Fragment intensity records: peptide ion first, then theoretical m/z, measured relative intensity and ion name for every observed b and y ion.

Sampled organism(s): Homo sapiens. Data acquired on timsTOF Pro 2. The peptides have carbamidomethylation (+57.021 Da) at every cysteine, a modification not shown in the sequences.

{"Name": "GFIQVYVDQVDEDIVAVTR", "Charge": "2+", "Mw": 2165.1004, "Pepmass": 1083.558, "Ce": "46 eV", "mz": [545.308,1244.648,1017.521,318.181,446.272,545.341,1621.807,1359.675,902.494,1116.589,1458.743,446.240,807.440,708.372], "intensity": [999,739,714,636,636,584,571,558,480,298,285,156,156,130], "ion": ["b5","y11","y9","b3","y4","y5","y14","y12","y8","y10","y13","b4","b7","b6"]}

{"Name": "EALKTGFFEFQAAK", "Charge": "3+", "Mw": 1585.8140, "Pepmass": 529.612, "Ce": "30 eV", "mz": [289.187,564.314,1145.563,840.425,693.357,347.182,417.246,729.393,987.493,600.335], "intensity": [999,936,919,793,602,428,396,190,174,159], "ion": ["y3","y5","y10","y7","y6","y6^2","y4","y13^2","y8","b6"]}

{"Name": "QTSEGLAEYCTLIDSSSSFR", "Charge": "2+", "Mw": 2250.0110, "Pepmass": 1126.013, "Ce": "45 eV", "mz": [409.219,616.294,1139.467,1112.558,1635.732,687.331,898.427,1240.515,816.373,1564.695,322.187,583.283,670.315,785.342,496.251,1011.511,1272.589], "intensity": [999,819,606,510,457,436,425,404,319,244,234,128,117,117,106,106,106], "ion": ["y3","b6","b10","y10","y14","b7","y8","b11","b8","y13","y2","y5","y6","y7","y4","y9","y11"]}

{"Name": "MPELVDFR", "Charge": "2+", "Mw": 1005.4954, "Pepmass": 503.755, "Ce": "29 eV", "mz": [322.187,536.283,778.409,649.367,875.462,358.143], "intensity": [999,889,469,427,351,158], "ion": ["y2","y4","y6","y5","y7","b3"]}

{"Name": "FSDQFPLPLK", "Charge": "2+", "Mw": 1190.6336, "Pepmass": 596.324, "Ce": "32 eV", "mz": [470.334,567.386,357.250,478.193,957.540,714.455,350.135,625.262,932.451,1044.572,842.513], "intensity": [999,937,924,774,724,662,575,350,300,287,137], "ion": ["y4","y5","y3","b4","y8","y6","b3","b5","b8","y9","y7"]}

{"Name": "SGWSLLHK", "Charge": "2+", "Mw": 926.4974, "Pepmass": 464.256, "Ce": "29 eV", "mz": [284.172,783.451,597.372,510.340,331.140,397.256], "intensity": [999,273,248,205,174,74], "ion": ["y2","y6","y5","y4","b3","y3"]}

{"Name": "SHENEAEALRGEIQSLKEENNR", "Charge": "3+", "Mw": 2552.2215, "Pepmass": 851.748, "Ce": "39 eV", "mz": [1165.073,1043.530,354.141,979.008,597.226,403.205,1100.551,789.385,661.290], "intensity": [999,861,574,448,436,413,276,126,115], "ion": ["y20^2","y18^2","b3","y17^2","b5","y3","y19^2","y6","y5"]}

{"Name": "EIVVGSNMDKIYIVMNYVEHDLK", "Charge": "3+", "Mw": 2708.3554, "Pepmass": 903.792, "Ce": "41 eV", "mz": [512.283,624.308,1186.614,1247.609,574.774,903.960,1360.693,342.202,1234.122,1135.053,1184.587,1063.026,781.418,1349.677], "intensity": [999,658,658,599,576,423,423,411,282,270,247,129,118,118], "ion": ["y4","y10^2","b11","y10","y9^2","b16^2","y11","b3","y21^2","y19^2","y20^2","y17^2","b14^2","b12"]}

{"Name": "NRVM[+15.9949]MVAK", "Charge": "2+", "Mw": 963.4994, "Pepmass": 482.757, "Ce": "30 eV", "mz": [218.150,747.364,517.255,648.296,595.294,317.218,370.220], "intensity": [999,523,500,325,244,139,139], "ion": ["y2","b6","b4","b5","y5","y3","b3"]}

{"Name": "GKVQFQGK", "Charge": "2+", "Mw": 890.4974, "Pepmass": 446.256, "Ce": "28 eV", "mz": [479.261,560.319,607.320,706.388,332.193], "intensity": [999,701,473,438,350], "ion": ["y4","b5","y5","y6","y3"]}